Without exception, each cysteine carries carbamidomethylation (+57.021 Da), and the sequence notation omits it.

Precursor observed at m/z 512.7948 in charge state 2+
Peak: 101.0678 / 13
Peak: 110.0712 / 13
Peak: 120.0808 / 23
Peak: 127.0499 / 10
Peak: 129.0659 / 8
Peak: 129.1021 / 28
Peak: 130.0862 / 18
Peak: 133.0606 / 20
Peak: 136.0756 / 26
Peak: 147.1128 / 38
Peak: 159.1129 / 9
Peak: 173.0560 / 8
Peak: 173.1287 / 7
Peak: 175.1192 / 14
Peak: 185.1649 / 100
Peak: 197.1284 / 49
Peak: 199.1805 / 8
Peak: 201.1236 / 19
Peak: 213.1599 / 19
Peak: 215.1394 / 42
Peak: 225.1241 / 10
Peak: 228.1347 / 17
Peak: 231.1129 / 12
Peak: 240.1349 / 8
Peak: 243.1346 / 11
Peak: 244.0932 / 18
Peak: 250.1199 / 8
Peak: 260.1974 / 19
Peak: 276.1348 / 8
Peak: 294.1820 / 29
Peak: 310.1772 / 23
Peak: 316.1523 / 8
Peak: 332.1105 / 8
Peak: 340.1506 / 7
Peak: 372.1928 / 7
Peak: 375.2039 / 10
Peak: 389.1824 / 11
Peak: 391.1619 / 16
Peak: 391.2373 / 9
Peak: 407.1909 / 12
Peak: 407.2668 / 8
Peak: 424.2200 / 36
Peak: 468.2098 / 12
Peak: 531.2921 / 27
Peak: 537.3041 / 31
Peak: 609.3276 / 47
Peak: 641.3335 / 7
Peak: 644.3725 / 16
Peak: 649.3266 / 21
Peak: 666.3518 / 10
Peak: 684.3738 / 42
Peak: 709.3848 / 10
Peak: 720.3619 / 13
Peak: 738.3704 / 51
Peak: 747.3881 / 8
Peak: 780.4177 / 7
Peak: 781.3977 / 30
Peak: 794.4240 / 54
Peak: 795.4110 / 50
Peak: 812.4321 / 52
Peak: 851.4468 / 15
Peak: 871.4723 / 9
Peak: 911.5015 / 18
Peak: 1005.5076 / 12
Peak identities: a_2+ at 185.1649, y_6+ at 812.4321, y_6-NH3+ at 795.4110, y_5+ at 684.3738, y_1+ at 147.1128, y_4+ at 537.3041, y_1-H2O+ at 129.1021, immonium Y at 136.0756, immonium F at 120.0808, b_2+ at 213.1599, y_1-NH3+ at 130.0862
Proposed peptide: VLQFYLNK
Estimated probability: 80%
Runners-up: VLQFLYNK, probability 10%
Measured neutral mass: 1023.575 Da
Likely also present: KLMHQAALLGEAVR [z=3] - y_1+ at 175.1192, y_5+ at 531.2921, y_6+ at 644.3725, b_6+ at 709.3848, b_7+ at 780.4177

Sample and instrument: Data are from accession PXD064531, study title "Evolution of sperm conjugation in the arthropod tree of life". Sample details: organism: Cuerna striata; material: spermatostyles (pooled from several males); extract: SDS-PAGE gel slice, in-gel tryptic digest; fraction: gel slice 2. Proteolysis was carried out with trypsin. The measurements were made on Orbitrap Fusion Lumos.